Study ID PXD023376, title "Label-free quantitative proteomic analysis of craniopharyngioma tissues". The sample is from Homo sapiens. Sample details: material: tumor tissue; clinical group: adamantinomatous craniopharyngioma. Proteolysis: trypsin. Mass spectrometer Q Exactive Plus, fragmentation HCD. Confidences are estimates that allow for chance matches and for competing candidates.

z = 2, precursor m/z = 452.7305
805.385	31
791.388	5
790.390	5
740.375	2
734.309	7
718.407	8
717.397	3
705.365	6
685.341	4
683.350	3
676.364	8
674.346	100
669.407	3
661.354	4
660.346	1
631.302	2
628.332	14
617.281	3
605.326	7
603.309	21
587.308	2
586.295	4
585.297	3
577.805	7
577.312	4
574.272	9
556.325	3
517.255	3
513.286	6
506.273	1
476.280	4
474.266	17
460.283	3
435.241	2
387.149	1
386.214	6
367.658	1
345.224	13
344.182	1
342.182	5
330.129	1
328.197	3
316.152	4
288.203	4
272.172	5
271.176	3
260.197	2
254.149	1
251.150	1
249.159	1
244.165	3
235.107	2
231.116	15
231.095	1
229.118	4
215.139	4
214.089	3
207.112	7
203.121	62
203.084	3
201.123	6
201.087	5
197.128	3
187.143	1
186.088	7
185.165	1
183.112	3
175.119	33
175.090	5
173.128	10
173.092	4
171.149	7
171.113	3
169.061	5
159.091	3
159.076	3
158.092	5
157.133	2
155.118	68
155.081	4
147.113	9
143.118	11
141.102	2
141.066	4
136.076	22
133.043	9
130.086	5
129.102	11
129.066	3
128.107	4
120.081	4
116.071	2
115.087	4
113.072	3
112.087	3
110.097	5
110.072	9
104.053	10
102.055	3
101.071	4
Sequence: VMAEEGLR
Match confidence: 99%
Mods: none | Monoisotopic mass: 903.4484 Da | Error: -2.2 ppm | Matched intensity: 47% | Bonds covered: 7 of 7 | Source protein: Phosphatidylserine lipase ABHD16A (ABHD16A, O95870) | Protein positions: 461-468 | Protein's organism: Homo sapiens
Assigned peaks: 102.055 [immonium E] | 104.053 [immonium M] | 112.087 [immonium R-NH3] | 143.118 [internal GL-CO] | 158.092 [y1-NH3] | 171.113 [internal GL] | 173.092 [internal AE-CO] | 175.090 [internal MA-CO] | 175.119 [y1] | 201.087 [internal AE] | 203.084 [internal MA] | 203.121 [a2] | 231.116 [b2] | 271.176 [y2-NH3] | 288.203 [y2] | 328.197 [y3-NH3] | 330.129 [internal AEE] | 345.224 [y3] | 387.149 [internal AEEG] | 474.266 [y4] | 585.297 [y5-H2O] | 603.309 [y5] | 674.346 [y6] | 805.385 [y7]